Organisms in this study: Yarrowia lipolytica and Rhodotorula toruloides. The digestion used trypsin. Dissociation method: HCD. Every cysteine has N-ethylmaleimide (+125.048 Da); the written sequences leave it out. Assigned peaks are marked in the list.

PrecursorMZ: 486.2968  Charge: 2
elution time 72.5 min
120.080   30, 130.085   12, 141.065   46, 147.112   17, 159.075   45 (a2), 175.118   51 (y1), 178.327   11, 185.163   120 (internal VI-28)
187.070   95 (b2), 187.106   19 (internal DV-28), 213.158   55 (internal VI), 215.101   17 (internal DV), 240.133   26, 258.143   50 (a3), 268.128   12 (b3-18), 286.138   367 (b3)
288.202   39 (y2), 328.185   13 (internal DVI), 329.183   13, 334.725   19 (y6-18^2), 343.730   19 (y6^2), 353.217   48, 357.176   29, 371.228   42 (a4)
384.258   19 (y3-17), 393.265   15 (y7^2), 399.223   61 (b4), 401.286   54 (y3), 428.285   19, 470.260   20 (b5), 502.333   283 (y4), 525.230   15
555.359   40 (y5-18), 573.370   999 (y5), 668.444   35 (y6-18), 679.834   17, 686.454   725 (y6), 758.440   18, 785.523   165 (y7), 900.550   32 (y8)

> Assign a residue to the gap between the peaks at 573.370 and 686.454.
Taking the difference yields 113.084, in agreement with leucine or isoleucine (L/I), residue mass 113.084.

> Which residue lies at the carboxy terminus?
R (arginine).

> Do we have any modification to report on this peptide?
None.

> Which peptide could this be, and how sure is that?
ADVIATLLR, 99%

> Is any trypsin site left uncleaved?
Missed cleavages: none.